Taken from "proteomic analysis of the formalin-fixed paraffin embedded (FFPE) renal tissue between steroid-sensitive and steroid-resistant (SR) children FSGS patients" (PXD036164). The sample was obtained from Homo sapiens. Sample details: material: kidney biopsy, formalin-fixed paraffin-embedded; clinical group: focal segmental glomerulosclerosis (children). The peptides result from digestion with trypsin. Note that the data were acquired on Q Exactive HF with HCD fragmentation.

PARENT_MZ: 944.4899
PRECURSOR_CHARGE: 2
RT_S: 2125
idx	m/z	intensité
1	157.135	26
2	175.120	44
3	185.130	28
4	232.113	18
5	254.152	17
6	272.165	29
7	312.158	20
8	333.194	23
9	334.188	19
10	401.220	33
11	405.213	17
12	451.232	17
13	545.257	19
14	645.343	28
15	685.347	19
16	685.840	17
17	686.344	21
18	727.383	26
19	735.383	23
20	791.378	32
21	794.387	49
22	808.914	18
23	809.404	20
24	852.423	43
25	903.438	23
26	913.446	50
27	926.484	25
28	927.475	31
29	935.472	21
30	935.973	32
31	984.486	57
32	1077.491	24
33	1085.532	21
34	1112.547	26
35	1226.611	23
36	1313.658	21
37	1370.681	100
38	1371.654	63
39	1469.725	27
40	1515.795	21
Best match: AISFVGSNKAGEYIFER [0.99]
PTMs: none
Monoisotopic mass: 1886.9527 Da
Explained intensity: 54%
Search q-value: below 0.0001
Source protein: Methylmalonate-semialdehyde/malonate-semialdehyde dehydrogenase [acylating], mitochondrial (ALDH6A1, Q02252)
Residues: 256-272
Species: Homo sapiens
Explained peaks:
| m/z | ion |
|---|---|
| 175.12 | y1 |
| 451.23 | y3 |
| 727.38 | y5 |
| 913.45 | y7 |
| 984.49 | y8 |
| 1226.61 | y10 |
| 1313.66 | y11 |
| 1370.68 | y12 |
| 685.84 | y12^2+ |
| 735.38 | y13^2+ |
| 808.91 | y14^2+ |
| 852.42 | y15^2+ |
| 185.13 | b2 |
| 272.17 | b3 |
| 254.15 | b3-H2O |
| 401.22 | b4-H2O |
| 157.14 | a2 |
| 935.97 | parent-NH3^2+ |
| 686.34 | y12^2+ isotope |